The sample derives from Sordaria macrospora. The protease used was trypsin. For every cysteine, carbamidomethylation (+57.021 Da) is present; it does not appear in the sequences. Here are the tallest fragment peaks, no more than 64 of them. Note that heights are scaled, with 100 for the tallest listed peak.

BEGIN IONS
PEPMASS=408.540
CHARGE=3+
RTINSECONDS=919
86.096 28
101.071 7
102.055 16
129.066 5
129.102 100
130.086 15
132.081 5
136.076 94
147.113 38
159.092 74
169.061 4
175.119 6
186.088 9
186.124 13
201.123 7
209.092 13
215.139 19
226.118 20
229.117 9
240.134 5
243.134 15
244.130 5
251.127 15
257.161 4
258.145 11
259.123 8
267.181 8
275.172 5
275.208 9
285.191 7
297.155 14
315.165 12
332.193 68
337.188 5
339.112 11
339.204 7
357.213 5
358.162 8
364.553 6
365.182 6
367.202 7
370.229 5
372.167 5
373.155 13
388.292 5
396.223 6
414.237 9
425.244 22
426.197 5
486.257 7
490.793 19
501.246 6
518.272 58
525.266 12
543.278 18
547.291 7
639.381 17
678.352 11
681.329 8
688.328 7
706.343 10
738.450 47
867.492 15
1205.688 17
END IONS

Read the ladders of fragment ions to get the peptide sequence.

Precursor m/z = 408.540, charge = 3+, neutral mass = 1222.598 Da.

y series, read from the C-terminus, starting from water plus a proton (19.018):
y1 147.113: +128.095 = K
y2 275.172: +128.059 = Q
y3 332.193: +57.021 = G
y4 518.272: +186.079 = W
y5 681.329: +163.057 = Y
Interval from the last y ion to the full peptide (MH+): 542.28 = a gap of unknown composition

b series read N-terminus first; origin at a proton (1.007):
b2 186.124: +185.117 = tentatively G + K, order unknown
b3 285.191: +99.067 = V
b4 414.237: +129.046 = E
b5 543.278: +129.041 = E
b6 706.343: +163.065 = Y

The steps fix [185.117]VEEYWGQK, where a mass stands for residues that they leave open.

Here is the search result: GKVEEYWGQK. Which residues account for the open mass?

GK accounts for the 185.117 gap (calc. 185.116).
Calculated mass 1222.598 Da; observed 1222.598 Da.

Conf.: 99%
Labelled peaks: imm(Q) (101.07) | imm(E) (102.06) | y1-H2O (129.10) | y1-NH3 (130.09) | imm(Y) (136.08) | y1 (147.11) | imm(W) (159.09) | int(GQ) (186.09) | b2 (186.12) | int(VE-CO) (201.12) | int(VE) (229.12) | y4-NH3(2+) (251.13) | y2-H2O (257.16) | y2-NH3 (258.15) | b3-H2O (267.18) | y2 (275.17) | b3 (285.19) | y3-NH3 (315.17) | y3 (332.19) | int(KVE-H2O) (339.20) | int(KVE) (357.21) | int(VEE) (358.16) | int(WGQ) (372.17) | b4-H2O (396.22) | b4 (414.24) | int(KVEE) (486.26) | y4-NH3 (501.25) | y4 (518.27) | b5-H2O (525.27) | b5 (543.28) | y5 (681.33) | b6-H2O (688.33) | b6 (706.34)